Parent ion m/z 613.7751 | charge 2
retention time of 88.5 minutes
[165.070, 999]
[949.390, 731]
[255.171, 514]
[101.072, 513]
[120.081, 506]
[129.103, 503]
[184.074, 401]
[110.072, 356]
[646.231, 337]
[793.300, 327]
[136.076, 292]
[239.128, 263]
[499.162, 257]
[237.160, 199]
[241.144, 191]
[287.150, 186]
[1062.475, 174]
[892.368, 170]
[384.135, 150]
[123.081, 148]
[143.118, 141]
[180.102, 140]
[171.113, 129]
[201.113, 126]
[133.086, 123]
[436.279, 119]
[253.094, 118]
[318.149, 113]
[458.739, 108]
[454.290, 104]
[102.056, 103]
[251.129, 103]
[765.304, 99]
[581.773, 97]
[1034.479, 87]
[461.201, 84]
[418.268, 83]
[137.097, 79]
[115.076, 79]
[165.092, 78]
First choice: DMHDFFVGLM(+15.99)-(-0.98)
Confidence: high, 99%
Mods: oxidation on M10 and amidation on the C-terminus
Error: +7.9 ppm
Backbone bonds with an ion: 7 of 9
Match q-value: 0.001
Organism: Mus musculus
Measured neutral mass: 1225.536 Da
Order not fixed by the main ion series: D1-H3
Annotation:
y1 +M(+15.99)-(-0.98)	165.070
b3 +DMH	384.135
b4 +D	499.162
b5 +F	646.231
b6 +F	793.300
b7 +V	892.368
b8 +G	949.390
b9 +L	1062.475
y1-CH4SO	101.072
a6	765.304
a9	1034.479
parent-CH4SO++	581.773
int GL-CO	143.118
int GL	171.113
int HD	253.094
imm H	110.072
imm F	120.081

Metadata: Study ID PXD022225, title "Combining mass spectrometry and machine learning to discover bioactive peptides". The origin of the sample is Mus musculus. The sample: material: brain; strain: C57BL/KS; genotype: Lepr db/+; health: lean control; time: age 15 weeks. The workflow contained no protease digestion step. Fragmentation: HCD.